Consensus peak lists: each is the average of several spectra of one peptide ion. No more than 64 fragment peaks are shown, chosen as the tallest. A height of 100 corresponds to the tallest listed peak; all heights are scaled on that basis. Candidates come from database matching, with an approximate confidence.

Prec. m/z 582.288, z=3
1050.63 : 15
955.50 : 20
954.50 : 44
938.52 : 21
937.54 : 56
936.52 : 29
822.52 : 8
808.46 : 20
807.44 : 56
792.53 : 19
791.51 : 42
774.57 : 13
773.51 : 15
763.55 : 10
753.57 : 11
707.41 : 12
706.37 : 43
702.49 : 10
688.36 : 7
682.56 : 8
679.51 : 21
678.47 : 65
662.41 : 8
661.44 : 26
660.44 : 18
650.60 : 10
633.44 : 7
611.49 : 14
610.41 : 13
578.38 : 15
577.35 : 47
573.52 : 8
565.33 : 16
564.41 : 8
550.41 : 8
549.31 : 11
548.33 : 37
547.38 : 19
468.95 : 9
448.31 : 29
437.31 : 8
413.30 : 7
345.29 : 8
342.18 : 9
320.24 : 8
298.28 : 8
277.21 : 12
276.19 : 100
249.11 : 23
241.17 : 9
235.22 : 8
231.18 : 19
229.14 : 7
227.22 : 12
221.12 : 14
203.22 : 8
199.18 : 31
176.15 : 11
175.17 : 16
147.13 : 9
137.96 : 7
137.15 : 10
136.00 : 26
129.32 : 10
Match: QHALDLIFTEEGDTR
Conf.: secure
Mods: none; Formula: C75H117N21O27; Theoretical neutral mass: 1743.8428 Da; Bonds covered: 8 of 14
Assigned peaks: 175.17 (y1), 249.11 (b2-NH3), 276.19 (y2), 320.24 (b3-NH3), 448.31 (y4), 468.95 (y8-H2O(2+)), 547.38 (b5-H2O), 548.33 (b5-NH3), 549.31 (b5-NH3 isotope), 565.33 (b5), 577.35 (y5), 578.38 (y5 isotope), 660.44 (b6-H2O), 661.44 (b6-NH3), 662.41 (b6-NH3 isotope), 688.36 (y6-H2O), 706.37 (y6), 707.41 (y6 isotope), 773.51 (b7-H2O), 791.51 (b7), 792.53 (b7 isotope), 807.44 (y7), 808.46 (y7 isotope), 954.50 (y8), 955.50 (y8 isotope)

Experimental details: Species of origin: Zea mays. MS/MS fragmentation: HCD. The fragment scans are low resolution (about ±0.5 m/z).